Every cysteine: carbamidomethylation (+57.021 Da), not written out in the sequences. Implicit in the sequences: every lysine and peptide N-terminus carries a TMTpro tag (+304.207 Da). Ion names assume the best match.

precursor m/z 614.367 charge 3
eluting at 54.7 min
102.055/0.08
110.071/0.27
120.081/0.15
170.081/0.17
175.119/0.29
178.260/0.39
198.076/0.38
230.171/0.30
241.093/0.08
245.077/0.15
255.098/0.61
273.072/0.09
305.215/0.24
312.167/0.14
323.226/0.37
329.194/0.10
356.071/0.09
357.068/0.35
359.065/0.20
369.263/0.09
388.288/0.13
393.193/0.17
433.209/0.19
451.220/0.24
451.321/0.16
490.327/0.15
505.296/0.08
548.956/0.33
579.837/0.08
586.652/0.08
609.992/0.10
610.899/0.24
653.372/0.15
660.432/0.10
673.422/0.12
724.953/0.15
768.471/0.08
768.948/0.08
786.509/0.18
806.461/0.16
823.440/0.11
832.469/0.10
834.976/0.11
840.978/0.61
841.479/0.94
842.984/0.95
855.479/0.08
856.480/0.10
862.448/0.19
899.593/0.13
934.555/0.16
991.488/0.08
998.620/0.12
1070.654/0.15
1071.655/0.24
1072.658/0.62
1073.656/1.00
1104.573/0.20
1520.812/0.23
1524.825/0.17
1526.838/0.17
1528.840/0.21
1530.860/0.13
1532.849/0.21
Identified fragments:
175.119,y1 +R
393.193,y3 +SM
862.448,y7
991.488,y8 +E
1104.573,y9 +L
369.263,b1^2 +K
490.327,b3^2 +LE
610.899,b5^2 +LQ
660.432,b6^2 +V
724.953,b7^2 +E
768.471,b8^2 +S
102.055,imm(E)
305.215,whole tag
Leading candidate: KLELQVESMR 0.90
Chemical formula: C68[13C]14H143N17[15N]4O23S
Intensity explained: 14%
Protein match: Optineurin (Optn, Q8K3K8)
Protein positions: 363-372
Organism: Mus musculus
Residues whose order the peaks leave open: L4-Q5
Probably co-isolated: SAPLLLPGR (2+), giving y3 329.194, b4 673.422, b5 786.509, b6 899.593

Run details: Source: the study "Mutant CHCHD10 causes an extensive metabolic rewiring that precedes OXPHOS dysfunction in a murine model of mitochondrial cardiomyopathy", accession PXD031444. The sample derives from Mus musculus. Sample details: material: heart. The enzyme used for digestion was trypsin. Mass spectrometer: Orbitrap Fusion Lumos. Fragmentation method: HCD.